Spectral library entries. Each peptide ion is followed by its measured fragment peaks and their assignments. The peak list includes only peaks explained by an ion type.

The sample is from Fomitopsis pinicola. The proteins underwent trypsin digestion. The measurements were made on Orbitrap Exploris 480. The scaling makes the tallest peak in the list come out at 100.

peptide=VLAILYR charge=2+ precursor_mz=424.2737
136.076 4 Y immonium
157.134 10 int LA-CO
158.093 2 y1-NH3
175.119 20 y1
185.129 7 int LA
185.165 62 a2
213.160 32 b2
284.198 6 b3
298.213 5 int LAI
321.158 11 y2-NH3
338.180 5 y2
434.241 6 y3-NH3
451.267 17 y3
564.350 21 y4
618.355 3 y5-NH3
635.388 100 y5
748.471 22 y6
Estimated probability: 99%

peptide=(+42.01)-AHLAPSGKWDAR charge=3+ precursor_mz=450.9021
159.092 30 W immonium
175.119 52 y1
186.124 19 int GK
246.156 100 y2
251.115 84 b2
361.181 18 y3
364.198 37 b3
435.237 40 b4
458.735 30 y8^2+
547.263 50 y4
732.389 16 y6
819.413 27 y7
916.471 18 y8
Estimated probability: 99%

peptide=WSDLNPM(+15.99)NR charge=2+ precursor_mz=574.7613
159.092 100 W immonium
175.120 42 y1
389.143 13 b3
469.252 36 y4-CH4SO
533.251 54 y4
647.291 22 y5
875.409 19 y7
898.445 35 y8-CH4SO
962.438 25 y8
Estimated probability: 99%